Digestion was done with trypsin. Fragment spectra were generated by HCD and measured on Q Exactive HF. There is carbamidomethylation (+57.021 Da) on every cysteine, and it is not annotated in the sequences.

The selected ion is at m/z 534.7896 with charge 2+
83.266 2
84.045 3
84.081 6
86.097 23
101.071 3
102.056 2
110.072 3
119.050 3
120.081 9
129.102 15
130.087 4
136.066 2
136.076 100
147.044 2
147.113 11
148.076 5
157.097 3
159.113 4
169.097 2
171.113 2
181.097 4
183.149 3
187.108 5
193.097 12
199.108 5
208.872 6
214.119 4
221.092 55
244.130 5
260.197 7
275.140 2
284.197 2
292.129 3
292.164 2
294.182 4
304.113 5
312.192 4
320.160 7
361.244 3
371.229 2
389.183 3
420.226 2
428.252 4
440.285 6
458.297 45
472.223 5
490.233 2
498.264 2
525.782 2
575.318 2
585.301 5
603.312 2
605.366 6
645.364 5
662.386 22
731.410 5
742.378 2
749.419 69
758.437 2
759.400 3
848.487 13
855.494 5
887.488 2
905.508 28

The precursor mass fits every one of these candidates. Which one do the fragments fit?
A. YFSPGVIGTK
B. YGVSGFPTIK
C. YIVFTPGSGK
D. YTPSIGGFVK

Answer B: YGVSGFPTIK.

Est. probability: 99%
Labelled peaks:
| m/z | ion |
|---|---|
| 84.08 | immonium K-NH3 |
| 86.10 | immonium L/I |
| 120.08 | immonium F |
| 129.10 | y1-H2O |
| 130.09 | y1-NH3 |
| 136.08 | immonium Y |
| 147.11 | y1 |
| 157.10 | internal GV |
| 159.11 | internal VS-CO |
| 169.10 | internal VS-H2O |
| 171.11 | internal PT-CO |
| 181.10 | internal PT-H2O |
| 187.11 | internal VS |
| 193.10 | a2 |
| 199.11 | internal PT |
| 221.09 | b2 |
| 244.13 | internal GVS |
| 260.20 | y2 |
| 292.13 | internal SGF |
| 292.16 | a3 |
| 294.18 | y5-H2O++ |
| 312.19 | internal PTI |
| 320.16 | b3 |
| 361.24 | y3 |
| 389.18 | b4-H2O |
| 440.29 | y4-H2O |
| 458.30 | y4 |
| 525.78 | precursor-H2O++ |
| 605.37 | y5 |
| 645.36 | y6-NH3 |
| 662.39 | y6 |
| 731.41 | y7-H2O |
| 749.42 | y7 |
| 848.49 | y8 |
| 905.51 | y9 |